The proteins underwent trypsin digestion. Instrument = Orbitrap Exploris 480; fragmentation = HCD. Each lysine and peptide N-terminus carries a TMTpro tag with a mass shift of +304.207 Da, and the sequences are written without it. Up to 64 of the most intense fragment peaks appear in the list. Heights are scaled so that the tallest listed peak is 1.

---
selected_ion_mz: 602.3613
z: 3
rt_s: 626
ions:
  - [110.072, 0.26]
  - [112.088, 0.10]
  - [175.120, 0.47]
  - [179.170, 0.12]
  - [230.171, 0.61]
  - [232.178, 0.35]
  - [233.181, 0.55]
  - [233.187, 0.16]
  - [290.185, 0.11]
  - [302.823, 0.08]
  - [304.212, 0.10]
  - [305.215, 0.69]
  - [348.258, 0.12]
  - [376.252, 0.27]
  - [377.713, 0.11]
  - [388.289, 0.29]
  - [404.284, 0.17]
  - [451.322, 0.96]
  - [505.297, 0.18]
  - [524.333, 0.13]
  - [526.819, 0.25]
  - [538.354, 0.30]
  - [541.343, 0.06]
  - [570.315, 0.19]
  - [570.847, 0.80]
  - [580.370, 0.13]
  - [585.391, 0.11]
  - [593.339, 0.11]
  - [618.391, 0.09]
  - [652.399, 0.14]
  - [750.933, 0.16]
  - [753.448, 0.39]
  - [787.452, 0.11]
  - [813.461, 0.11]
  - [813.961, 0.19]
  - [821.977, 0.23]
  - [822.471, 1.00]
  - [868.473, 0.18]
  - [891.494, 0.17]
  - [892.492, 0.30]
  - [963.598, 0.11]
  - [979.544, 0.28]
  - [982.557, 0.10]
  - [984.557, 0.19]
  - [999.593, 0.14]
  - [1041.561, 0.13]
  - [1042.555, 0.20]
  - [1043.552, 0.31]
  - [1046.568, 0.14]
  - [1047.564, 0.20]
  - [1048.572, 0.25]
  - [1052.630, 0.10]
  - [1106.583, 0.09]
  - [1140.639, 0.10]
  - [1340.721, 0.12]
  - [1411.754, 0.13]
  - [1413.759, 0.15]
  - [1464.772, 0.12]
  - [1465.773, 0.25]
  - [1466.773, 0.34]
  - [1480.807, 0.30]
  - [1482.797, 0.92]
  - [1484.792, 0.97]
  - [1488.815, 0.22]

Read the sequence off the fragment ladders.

Converting the precursor at m/z 602.3613 (3+) to neutral mass gives 1804.062 Da.

y series | from C-terminus | start H2O + H+ (19.018):
y1 451.322: +432.304 = K(+304.21)
y2 538.354: +87.032 = S
y3 652.399: +114.045 = N
y4 753.448: +101.049 = T
y5 868.473: +115.025 = D
From the final y ion to the whole peptide (MH+): 936.60 = an unresolved gap

b ladder, read from the N-terminal end, beginning with a proton (1.007):
b1 376.252: +375.245 = A with the terminal +304.21
b2 505.297: +129.045 = E
b4 1052.630: +547.333 = possibly D + K(+304.21)

The complement of y 868.473 lies 432.31 from b 505.297: K(+304.21)

Spectrum assigned to AEKDTNSK (calc. 1804.051 Da).

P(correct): 99%
Ion assignments: 305.22 (whole tag), 348.26 (a1), 376.25 (b1), 451.32 (y1), 505.30 (b2), 526.82 (b4++), 538.35 (y2), 652.40 (y3), 753.45 (y4), 868.47 (y5), 1052.63 (b4)